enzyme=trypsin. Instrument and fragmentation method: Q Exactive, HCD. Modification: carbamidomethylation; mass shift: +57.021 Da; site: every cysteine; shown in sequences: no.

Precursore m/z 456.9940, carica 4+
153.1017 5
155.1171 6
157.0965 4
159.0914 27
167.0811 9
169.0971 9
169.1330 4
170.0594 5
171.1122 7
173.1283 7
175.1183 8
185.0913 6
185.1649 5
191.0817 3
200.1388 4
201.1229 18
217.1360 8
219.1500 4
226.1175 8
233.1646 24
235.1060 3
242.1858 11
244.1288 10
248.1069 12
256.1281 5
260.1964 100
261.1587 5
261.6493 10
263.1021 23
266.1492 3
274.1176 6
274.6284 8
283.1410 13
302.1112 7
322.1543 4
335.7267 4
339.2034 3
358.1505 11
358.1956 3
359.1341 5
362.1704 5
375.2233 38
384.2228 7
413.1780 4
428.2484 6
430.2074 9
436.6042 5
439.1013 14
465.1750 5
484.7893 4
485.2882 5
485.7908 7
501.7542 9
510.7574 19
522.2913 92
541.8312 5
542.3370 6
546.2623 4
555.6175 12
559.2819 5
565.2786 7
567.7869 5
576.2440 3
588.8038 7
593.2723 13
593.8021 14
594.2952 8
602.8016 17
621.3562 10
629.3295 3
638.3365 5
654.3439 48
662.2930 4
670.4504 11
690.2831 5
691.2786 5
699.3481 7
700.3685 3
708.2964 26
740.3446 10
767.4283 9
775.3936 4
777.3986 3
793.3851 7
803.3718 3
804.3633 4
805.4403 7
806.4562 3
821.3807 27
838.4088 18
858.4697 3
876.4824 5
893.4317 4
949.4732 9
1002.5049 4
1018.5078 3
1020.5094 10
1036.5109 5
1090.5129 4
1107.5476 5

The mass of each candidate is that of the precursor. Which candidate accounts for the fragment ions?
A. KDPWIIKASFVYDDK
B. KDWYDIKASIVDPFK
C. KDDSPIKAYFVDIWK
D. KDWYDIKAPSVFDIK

D

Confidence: secure
Peak identities: 157.0965 is internal PS-CO | 159.0914 is imm(W) | 167.0811 is internal PS-H2O | 169.0971 is internal AP | 185.0913 is internal PS | 200.1388 is internal KA | 226.1175 is b2-H2O+ | 235.1060 is internal FD-CO | 242.1858 is y2-H2O+ | 244.1288 is b2+ | 256.1281 is internal APS | 260.1964 is y2+ | 261.6493 is y4++ | 263.1021 is internal FD | 274.1176 is internal DW-CO | 302.1112 is internal DW | 358.1956 is y3-NH3+ | 362.1704 is internal VFD | 375.2233 is y3+ | 384.2228 is internal KAPS | 413.1780 is b3-NH3+ | 428.2484 is internal DIKA | 430.2074 is b3+ | 465.1750 is internal DWY | 501.7542 is b8-H2O++ | 510.7574 is b8++ | 522.2913 is y4+ | 559.2819 is b9++ | 565.2786 is a4+ | 576.2440 is b4-NH3+ | 593.2723 is b4+ | 593.8021 is b10-H2O++ | 602.8016 is b10++ | 621.3562 is y5+ | 690.2831 is b5-H2O+ | 708.2964 is b5+ | 793.3851 is a6+ | 803.3718 is b6-H2O+ | 805.4403 is y7+ | 821.3807 is b6+ | 858.4697 is y8-H2O+ | 876.4824 is y8+ | 949.4732 is b7+ | 1002.5049 is b8-H2O+ | 1020.5094 is b8+